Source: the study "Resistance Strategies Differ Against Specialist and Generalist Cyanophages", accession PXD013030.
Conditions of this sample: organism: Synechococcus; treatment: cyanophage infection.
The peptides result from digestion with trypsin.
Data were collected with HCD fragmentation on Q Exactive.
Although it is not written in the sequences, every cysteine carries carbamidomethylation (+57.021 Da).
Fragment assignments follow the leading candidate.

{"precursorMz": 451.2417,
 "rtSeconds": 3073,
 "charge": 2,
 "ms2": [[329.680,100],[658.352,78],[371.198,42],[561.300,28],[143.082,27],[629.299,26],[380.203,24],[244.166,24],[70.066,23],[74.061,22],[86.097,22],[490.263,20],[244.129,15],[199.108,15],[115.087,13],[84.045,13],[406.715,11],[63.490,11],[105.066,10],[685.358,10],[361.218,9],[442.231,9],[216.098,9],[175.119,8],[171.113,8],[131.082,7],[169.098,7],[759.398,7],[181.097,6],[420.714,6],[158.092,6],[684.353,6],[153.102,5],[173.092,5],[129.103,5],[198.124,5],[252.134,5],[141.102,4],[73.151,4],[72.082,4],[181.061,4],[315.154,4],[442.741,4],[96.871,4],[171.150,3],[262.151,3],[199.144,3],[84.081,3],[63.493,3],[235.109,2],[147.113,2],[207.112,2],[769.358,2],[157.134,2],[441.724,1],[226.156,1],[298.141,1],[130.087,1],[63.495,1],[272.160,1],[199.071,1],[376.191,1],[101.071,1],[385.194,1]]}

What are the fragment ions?
y1 at 175.119 | y2 at 262.151 | y3 at 361.218 | y4 at 490.263 | y5 at 561.300 | y6 at 658.352 | y6++ at 329.680 | y7 at 759.398 | y7++ at 380.203 | b2 at 143.082 | b3 at 244.129 | y1-NH3 at 158.092 | y7-H2O++ at 371.198 | y8-H2O++ at 406.715 | a2 at 115.087 | p-H2O++ at 442.231 | int PA-CO at 141.102 | int PA at 169.098 | int TP-CO at 171.113 | int AT at 173.092 | int TP-H2O at 181.097 | int TP at 199.108 | int PAE at 298.141 | imm(P) at 70.066 | imm(V) at 72.082 | imm(T) at 74.061 | imm(E-H2O) at 84.045

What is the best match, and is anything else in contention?
AATPAEVSR (secure)

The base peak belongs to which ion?
Peak at m/z 329.680, assigned y6++: the last 6 residues (PAEVSR), charge 2+.

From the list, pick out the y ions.
y1, y2, y3, y4, y5, y6 and y7.

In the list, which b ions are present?
b2 and b3.